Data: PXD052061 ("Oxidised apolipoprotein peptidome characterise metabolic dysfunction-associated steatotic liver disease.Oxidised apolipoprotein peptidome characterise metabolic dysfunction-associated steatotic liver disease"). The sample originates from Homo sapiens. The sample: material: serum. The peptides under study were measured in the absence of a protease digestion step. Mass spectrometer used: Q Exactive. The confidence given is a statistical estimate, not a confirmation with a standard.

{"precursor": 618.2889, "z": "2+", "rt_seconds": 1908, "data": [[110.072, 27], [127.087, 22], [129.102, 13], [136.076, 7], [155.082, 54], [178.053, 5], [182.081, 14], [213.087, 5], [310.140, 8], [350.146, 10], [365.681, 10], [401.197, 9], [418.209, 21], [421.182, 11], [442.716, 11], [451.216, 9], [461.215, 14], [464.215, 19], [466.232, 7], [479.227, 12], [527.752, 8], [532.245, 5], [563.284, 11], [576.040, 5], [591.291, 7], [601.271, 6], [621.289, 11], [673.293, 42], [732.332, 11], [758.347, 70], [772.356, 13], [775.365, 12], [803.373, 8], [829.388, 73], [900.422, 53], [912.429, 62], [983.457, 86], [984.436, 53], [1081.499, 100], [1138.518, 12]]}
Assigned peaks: 182.081 y1, 461.215 y4, 673.293 y6, 772.356 y7, 984.436 y9, 1081.499 y10, 1138.518 y11, 155.082 b2, 464.215 b5, 563.284 b6, 775.365 b8, 912.429 b9, 983.457 b10, 527.752 b11++, 532.245 y10-H2O++, 127.087 a2, 213.087 internal PD, 310.140 internal PPD, 350.146 internal PDH, 421.182 internal PDHA, 621.289 internal PPDVPD, 110.072 imm H, 136.076 imm Y
Likeliest peptide: PGPPDVPDHAAY
Probability correct: 99%
PTMs: none
Elemental formula: C56H78N14O18
Precursor error: +1.1 ppm
Explained intensity: 65%
Bonds covered: 9 of 11
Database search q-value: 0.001
Protein: Inter-alpha-trypsin inhibitor heavy chain H4 (ITIH4, Q14624)
Protein positions: 673-684
Protein's organism: Homo sapiens
Neutral mass: 1234.563 Da
Residues whose order the peaks leave open: P4-D5, P7-D8